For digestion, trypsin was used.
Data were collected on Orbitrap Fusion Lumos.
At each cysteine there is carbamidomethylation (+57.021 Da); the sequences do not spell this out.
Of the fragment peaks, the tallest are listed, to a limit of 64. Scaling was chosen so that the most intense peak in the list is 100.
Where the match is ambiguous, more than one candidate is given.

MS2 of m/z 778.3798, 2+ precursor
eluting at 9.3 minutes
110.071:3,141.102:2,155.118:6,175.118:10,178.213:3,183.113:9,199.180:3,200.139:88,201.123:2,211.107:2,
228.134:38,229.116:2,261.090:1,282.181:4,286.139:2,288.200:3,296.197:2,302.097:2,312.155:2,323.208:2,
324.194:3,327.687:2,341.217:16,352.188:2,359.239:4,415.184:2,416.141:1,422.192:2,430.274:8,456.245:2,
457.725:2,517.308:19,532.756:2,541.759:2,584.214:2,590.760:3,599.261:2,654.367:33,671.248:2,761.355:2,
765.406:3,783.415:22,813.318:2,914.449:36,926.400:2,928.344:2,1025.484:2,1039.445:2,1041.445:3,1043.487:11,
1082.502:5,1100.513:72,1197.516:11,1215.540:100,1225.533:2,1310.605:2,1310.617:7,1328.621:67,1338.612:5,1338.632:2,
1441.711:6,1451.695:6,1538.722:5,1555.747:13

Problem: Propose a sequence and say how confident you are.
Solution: NLLDGEMEHSAALR
How sure: 99%

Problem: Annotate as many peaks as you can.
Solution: y1 +R = 175.118, y2 +L = 288.200, y3 +A = 359.239, y4 +A = 430.274, y5 +S = 517.308, y6 +H = 654.367, y7 +E = 783.415, y8 +M = 914.449, y8^2 = 457.725, y9 +E = 1043.487, y10 +G = 1100.513, y11 +D = 1215.540, y12 +L = 1328.621, y13 +L = 1441.711, b2 +NL = 228.134, b3 +L = 341.217, b4 +D = 456.245, b9 = 1039.445, b11 +SA = 1197.516, b11^2 = 599.261, y9-18 = 1025.484, y10-18 = 1082.502, y10-18^2 = 541.759, y12-18 = 1310.617, b2-17 = 211.107, b3-18 = 323.208, b3-17 = 324.194, a2 = 200.139, p = 1555.747, int. LD-28 = 201.123, int. LD = 229.116, int. EM = 261.090, int. LDG = 286.139, int. DGE = 302.097, int. LDGE = 415.184, immonium H = 110.071

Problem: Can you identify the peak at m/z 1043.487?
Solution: That peak, m/z 1043.487, is y9: the last 9 residues (EMEHSAALR), charge 1+.

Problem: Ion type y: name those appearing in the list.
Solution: y1, y2, y3, y4, y5, y6, y7, y8, y9, y10, y11, y12 and y13.